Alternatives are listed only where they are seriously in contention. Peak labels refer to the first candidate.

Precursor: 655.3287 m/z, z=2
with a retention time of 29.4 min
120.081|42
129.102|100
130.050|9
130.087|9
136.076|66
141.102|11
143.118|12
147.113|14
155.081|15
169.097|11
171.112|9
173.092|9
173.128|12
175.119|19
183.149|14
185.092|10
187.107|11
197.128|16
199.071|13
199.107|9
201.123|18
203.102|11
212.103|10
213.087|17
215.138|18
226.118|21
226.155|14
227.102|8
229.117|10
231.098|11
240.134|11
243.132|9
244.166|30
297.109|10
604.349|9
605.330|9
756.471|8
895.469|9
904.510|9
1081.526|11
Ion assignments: 147.113 -> y1 +K; 244.166 -> y2 +P; 604.349 -> y6; 895.469 -> y9 +GAY; 129.102 -> y1-18; 130.087 -> y1-17; 226.155 -> y2-18; 199.071 -> b2-18; 226.118 -> int PGA; 120.081 -> imm(F); 136.076 -> imm(Y)
Proposed sequence: ESTPGAYGGVFPK, moderate, 75%; else something else, very weak, 25%
Neutral mass: 1308.643 Da

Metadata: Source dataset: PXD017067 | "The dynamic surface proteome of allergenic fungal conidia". Sample conditions: organism: Alternaria alternata; material: resting conidia. Enzyme: trypsin. The data come from Q Exactive.